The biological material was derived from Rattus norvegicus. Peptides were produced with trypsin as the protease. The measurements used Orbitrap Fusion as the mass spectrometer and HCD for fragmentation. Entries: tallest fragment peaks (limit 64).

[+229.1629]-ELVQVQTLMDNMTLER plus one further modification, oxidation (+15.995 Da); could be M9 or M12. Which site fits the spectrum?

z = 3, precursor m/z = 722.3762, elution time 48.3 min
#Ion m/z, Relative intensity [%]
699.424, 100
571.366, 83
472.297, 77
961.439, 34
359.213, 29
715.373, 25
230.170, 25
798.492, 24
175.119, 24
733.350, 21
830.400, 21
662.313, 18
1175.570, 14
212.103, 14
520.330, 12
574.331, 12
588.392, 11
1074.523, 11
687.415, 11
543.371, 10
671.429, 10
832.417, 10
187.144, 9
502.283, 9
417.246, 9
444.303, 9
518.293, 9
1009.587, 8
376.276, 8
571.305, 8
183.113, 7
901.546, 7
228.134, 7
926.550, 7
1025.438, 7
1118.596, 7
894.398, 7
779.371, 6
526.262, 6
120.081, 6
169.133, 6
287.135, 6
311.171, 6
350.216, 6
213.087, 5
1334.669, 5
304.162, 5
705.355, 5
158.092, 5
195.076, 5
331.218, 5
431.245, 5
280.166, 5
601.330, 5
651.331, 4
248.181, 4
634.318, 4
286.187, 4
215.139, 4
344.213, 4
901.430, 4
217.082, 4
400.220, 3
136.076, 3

The ion evidence from y6 at 779.371 and y7 at 894.398 matches a modified M12 and not a modification on M9. The modification sits at M12, so the peptide is [+229.1629]-ELVQVQTLMDNM[+15.9949]TLER.

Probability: 99%
Matched peaks:
- 158.092: y1-NH3
- 175.119: y1
- 187.144: int. TL-CO
- 215.139: int. TL
- 228.134: int. VQ
- 230.170: cleaved tag
- 287.135: y2-NH3
- 304.162: y2
- 331.218: a1
- 359.213: b1
- 400.220: y3-NH3
- 417.246: y3
- 444.303: a2
- 472.297: b2
- 518.293: y4
- 543.371: a3
- 571.366: b3
- 601.330: y5-CH4SO
- 671.429: a4
- 699.424: b4
- 715.373: y6-CH4SO
- 779.371: y6
- 798.492: b5
- 830.400: y7-CH4SO
- 894.398: y7
- 926.550: b6
- 961.439: y8-CH4SO
- 1009.587: b7-H2O
- 1025.438: y8
- 1074.523: y9-CH4SO
- 1175.570: y10-CH4SO